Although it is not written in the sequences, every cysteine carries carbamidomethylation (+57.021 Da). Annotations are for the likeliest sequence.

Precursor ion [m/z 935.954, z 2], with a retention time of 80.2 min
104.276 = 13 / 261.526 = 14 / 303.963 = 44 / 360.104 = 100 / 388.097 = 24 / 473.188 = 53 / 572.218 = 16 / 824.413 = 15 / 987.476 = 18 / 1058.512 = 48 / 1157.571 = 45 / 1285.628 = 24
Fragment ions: 824.413 [y7]; 987.476 [y8]; 1058.512 [y9]; 1157.571 [y10]; 1285.628 [y11]; 360.104 [b3]; 473.188 [b4]
Rank 1: DEDILQVAYSQDAYLK
Reliability: 90%
PTMs: none
Intensity explained: 73%
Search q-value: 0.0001
Taxon: Mus musculus

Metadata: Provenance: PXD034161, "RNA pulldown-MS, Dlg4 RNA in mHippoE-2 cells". Species sampled: Mus musculus. Sample details: strain: mHippoE-2; material: hippocampal cell line lysate; extract: RNA pulldown, streptavidin-agarose, biotin elution. Proteins were digested with trypsin. The spectra were recorded on Q Exactive HF.